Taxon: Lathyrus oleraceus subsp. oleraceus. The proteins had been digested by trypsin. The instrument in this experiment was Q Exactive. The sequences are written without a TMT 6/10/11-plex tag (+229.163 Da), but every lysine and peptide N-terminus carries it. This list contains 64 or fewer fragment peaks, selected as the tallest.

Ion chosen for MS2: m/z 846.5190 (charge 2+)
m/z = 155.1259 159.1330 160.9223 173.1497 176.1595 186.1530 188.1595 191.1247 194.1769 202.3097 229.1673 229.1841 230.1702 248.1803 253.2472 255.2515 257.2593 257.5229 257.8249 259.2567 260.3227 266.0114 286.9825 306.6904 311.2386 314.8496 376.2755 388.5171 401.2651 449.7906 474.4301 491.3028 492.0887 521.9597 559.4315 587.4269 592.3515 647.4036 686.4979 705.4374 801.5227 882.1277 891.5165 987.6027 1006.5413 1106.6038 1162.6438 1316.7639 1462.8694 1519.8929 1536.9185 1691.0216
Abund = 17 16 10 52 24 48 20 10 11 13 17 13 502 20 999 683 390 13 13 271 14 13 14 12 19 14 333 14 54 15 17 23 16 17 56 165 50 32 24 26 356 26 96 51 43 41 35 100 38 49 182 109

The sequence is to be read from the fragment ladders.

Precursor record: m/z 846.5190 | charge 2+ | neutral mass 1691.023 Da.

For the y series, read from the C-terminus and start from water plus a proton (19.018):
y1 376.2755: +357.2577 = K(+229.16)
y2 491.3028: +115.0273 = D
y3 592.3515: +101.0487 = T
y4 705.4374: +113.0859 = L/I
y5 891.5165: +186.0791 = W
y6 1006.5413: +115.0248 = D
From the final y ion to the whole peptide (MH+): 685.49 = maybe K(+229.16) + V, after taking off the terminal +229.16; order not shown

b ladder (N-terminus first), start = proton (1.007):
b1 587.4269: +586.4196 = K(+229.16) with the terminal +229.16
b2 686.4979: +99.0710 = V
b3 801.5227: +115.0248 = D
b4 987.6027: +186.0800 = W
b 1316.7639: +329.1612 = an unresolved gap
MH+ less water exceeds the last b ion by 357.26, corresponding to K(+229.16)

The assignment is KVDWLTDK, and calculation gives its mass as 1691.023 Da. The ladders do not distinguish L from I.

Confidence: 99%
What each peak is:
intact tag: 230.1702
y_1: 376.2755
y_2: 491.3028
a_1: 559.4315
b_1: 587.4269
y_3: 592.3515
b_2: 686.4979
y_4: 705.4374
b_3: 801.5227
y_5: 891.5165
b_4: 987.6027
y_6: 1006.5413
b_7: 1316.7639